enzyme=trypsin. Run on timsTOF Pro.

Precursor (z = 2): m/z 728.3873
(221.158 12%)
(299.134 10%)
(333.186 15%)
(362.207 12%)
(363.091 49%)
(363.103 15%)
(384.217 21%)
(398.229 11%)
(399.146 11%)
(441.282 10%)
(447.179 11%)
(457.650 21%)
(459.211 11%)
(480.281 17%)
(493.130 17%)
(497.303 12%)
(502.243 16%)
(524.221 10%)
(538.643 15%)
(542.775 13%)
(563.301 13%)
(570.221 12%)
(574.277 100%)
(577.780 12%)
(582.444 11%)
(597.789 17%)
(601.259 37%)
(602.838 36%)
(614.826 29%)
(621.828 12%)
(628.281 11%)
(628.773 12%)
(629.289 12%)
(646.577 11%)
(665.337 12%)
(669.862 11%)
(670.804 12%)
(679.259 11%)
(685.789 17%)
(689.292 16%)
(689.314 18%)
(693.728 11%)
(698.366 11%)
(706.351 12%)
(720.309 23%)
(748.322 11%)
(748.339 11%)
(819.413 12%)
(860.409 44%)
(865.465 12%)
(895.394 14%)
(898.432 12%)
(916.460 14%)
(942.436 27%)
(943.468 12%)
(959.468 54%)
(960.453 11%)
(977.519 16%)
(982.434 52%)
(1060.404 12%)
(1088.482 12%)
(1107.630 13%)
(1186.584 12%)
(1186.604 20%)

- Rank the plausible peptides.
  GIVNIVK(carb)DPDASGK, 90%

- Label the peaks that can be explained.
  y4 362.207, b4 384.217, internal DPDA 399.146, y5-H2O 459.211, b5-NH3 480.281, b5 497.303, y6 574.277, y7 689.314, y8 860.409, b8-NH3 865.465, y9-NH3 942.436, y9 959.468, y11 1186.604

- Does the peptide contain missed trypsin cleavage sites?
  No.